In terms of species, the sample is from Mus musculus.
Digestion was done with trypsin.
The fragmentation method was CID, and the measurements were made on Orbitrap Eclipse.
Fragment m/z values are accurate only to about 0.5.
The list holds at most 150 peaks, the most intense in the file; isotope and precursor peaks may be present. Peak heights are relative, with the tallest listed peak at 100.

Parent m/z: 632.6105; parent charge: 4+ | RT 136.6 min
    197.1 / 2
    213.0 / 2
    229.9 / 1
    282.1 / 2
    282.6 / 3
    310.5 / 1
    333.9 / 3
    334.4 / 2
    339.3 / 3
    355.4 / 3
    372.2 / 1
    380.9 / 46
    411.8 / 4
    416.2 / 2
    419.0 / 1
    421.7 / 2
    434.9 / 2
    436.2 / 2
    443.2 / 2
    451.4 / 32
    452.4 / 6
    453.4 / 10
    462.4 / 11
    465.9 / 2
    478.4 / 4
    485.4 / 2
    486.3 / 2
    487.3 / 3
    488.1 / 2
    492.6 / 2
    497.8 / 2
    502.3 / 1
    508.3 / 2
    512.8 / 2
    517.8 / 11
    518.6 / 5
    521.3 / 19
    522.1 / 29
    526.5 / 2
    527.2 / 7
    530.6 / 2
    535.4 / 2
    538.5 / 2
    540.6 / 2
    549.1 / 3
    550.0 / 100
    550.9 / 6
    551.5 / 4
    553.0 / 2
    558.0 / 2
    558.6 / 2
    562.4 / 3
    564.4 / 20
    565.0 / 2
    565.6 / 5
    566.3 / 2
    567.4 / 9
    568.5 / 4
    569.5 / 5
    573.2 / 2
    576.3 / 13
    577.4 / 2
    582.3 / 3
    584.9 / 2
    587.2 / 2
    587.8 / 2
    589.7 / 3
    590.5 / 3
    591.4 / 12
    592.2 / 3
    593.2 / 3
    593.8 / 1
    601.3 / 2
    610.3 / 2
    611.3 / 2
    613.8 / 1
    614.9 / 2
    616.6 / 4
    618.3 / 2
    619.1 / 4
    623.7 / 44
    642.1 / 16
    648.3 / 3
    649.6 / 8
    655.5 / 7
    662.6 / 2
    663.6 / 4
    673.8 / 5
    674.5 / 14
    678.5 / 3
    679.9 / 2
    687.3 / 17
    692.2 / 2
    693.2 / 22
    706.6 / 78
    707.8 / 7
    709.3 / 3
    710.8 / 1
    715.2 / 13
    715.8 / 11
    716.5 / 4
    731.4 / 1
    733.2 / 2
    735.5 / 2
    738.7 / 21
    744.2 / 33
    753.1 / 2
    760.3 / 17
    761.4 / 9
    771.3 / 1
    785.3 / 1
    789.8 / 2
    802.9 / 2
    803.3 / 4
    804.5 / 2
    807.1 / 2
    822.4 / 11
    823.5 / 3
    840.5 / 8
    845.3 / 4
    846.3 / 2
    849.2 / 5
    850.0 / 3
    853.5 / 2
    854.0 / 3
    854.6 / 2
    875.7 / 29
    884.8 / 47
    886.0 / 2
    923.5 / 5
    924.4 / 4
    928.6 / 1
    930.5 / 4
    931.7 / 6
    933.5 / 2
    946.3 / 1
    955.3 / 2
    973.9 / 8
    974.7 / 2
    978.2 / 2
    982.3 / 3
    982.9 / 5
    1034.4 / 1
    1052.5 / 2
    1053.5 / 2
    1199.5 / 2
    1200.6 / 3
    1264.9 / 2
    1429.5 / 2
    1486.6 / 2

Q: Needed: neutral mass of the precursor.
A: Take the m/z, subtract 1.00728, multiply what remains by 4, and you get 2526.413 Da.

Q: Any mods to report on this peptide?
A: Yes. What should be reported: a TMTpro tag on the N-terminus, carbamidomethylation on C3 and a TMTpro tag on K17.

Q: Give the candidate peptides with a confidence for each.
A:
1. (+304.21)-MLC(+57.02)ITEETFGPLAPVIK(+304.21) [99%]

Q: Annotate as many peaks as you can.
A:
451.4	y(1)
564.4	y(2)
663.6	y(3)
760.3	y(4)
380.9	y(4)^2
550.0	y(8)^2
623.7	y(9)^2
738.7	y(11)^2
853.5	y(13)^2
436.2	b(1)
709.3	b(3)
822.4	b(4)
923.5	b(5)
462.4	b(5)^2
591.4	b(7)^2
642.1	b(8)^2
715.2	b(9)^2
744.2	b(10)^2
884.8	b(13)^2
706.6	b(9)-H2O^2
875.7	b(13)-H2O^2
521.3	a(2) or y(7)^2
973.9	b(15)-H2O^2 or b(15)-NH3^2
452.4	y(1) isotope
761.4	y(4) isotope
823.5	b(4) isotope